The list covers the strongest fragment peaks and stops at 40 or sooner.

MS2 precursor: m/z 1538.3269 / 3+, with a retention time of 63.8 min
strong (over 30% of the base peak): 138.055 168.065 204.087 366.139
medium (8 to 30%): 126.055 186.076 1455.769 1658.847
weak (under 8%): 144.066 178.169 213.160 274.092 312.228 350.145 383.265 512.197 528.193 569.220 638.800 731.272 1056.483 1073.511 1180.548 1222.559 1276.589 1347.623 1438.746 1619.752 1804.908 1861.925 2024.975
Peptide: VLVAPPSEEANTTK, glycosylated (about 3156 Da of glycan, composition uncertain), taking the precursor as the M+1 isotope peak
Match confidence: highly likely
Runners-up: n/a
Observed mass: 4611.959 Da
Fragment matches: 204.087 HexNAc oxonium, 138.055 HexNAc fragment oxonium, 366.139 HexHexNAc oxonium, 168.065 HexNAc-2H2O oxonium, 186.076 HexNAc-H2O oxonium, 1658.847 Y1, 1455.769 Y0, 512.197 HexHexNAcFuc oxonium, 144.066 HexNAc fragment oxonium, 1804.908 Y1+Fuc, 528.193 Hex2HexNAc oxonium, 1861.925 Y2, 1073.511 y10, 1056.483 y10-NH3, 312.228 b3, 213.160 b2, 383.265 b4

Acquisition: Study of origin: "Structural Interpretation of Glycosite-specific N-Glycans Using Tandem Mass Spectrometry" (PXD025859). Proteins were proteolysed with trypsin. Acquired on Orbitrap Fusion Lumos with HCD.